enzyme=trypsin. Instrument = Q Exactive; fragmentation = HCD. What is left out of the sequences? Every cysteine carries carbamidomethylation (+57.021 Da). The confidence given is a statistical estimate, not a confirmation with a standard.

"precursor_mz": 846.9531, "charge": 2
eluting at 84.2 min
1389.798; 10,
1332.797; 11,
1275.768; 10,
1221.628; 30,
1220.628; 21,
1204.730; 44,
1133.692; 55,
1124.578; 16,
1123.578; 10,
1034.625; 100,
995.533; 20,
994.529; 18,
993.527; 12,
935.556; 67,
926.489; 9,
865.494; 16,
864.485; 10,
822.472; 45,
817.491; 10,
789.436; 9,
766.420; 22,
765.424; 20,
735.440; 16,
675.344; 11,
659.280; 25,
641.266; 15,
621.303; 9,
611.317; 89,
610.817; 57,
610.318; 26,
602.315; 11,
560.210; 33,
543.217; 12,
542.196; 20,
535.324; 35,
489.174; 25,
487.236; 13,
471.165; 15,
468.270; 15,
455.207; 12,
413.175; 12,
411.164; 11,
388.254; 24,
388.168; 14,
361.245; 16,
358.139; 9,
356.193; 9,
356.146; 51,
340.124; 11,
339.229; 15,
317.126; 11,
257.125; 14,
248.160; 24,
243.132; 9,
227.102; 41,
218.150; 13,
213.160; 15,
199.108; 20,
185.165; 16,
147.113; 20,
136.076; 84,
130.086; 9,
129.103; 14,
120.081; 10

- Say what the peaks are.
  147.113 y1 +K, 218.150 y2 +A, 388.254 y4 +GL, 535.324 y5 +F, 735.440 y7 +TV, 822.472 y8 +S, 935.556 y9 +L, 1034.625 y10 +V, 1133.692 y11 +V, 1204.730 y12 +A, 1275.768 y13 +A, 1332.797 y14 +G, 1389.798 y15 +G, 489.174 b6, 560.210 b7 +A, 659.280 b8 +V, 129.103 y1-H2O, 130.086 y1-NH3, 471.165 b6-H2O, 641.266 b8-H2O, 185.165 int. VL-CO, 213.160 int. VL, 257.125 int. GGAA, 317.126 int. MGGA, 120.081 imm. F

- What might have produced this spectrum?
  GDMGGAAVVLSTVFGLAK
Assignment confidence: firm, 99%

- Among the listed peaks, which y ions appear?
  y1, y2, y4, y5, y7, y8, y9, y10, y11, y12, y13, y14 and y15.

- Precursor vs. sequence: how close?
  The m/z should be 846.9531 in theory, so the error is 0.0 ppm.

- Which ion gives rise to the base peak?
  Peak at m/z 1034.625, assigned y10: the last 10 residues (VLSTVFGLAK), charge 1+.

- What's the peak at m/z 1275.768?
  Peak at m/z 1275.768, assigned y13: the last 13 residues (AAVVLSTVFGLAK), charge 1+.